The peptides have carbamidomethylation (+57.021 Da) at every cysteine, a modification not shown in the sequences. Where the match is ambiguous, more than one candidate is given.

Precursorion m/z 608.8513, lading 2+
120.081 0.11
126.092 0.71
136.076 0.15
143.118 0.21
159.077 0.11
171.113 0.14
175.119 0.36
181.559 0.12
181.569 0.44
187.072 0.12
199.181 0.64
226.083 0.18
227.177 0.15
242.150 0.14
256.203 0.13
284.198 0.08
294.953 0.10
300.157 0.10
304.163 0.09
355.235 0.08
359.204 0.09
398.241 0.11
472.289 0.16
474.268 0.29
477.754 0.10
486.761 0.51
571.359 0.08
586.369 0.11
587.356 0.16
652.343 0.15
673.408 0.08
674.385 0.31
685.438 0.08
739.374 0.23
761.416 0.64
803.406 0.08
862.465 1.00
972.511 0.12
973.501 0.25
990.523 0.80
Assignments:
175.119,y1 +R
304.163,y2 +E
474.268,y3 +K[+42.0106]
587.356,y4 +L
674.385,y5 +S
761.416,y6 +S
862.465,y7 +T
990.523,y8 +Q
227.177,b2 +LI
355.235,b3 +Q
972.511,y8-H2O
973.501,y8-NH3
486.761,y8-H2O++
199.181,a2
242.150,internal IQ
256.203,internal LK[+42.0106]-CO
284.198,internal LK[+42.0106]
300.157,internal K[+42.0106]E
126.092,K(ac)-NH3 immonium
143.118,K(ac) immonium
Putative peptide: LIQTSSLK[+42.0106]ER
Conf.: 99%
Alternative assignments: none found
Modifications: acetylation on K8
Molecular formula: C52H93N15O18
Monoisotopic mass: 1215.6823 Da
Precursor mass error: +4.7 ppm
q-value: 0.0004
From protein: Protein CAF130 (CAF130, P53280)
Position in protein: 90-99
Taxon: Saccharomyces cerevisiae
Residues the ladder does not order: none

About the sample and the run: The origin of the sample is Saccharomyces cerevisiae. Sample conditions: material: cells; medium: medium lacking leucine and uracil. The proteins had been digested by trypsin. How were the spectra acquired? On Orbitrap Eclipse, using HCD.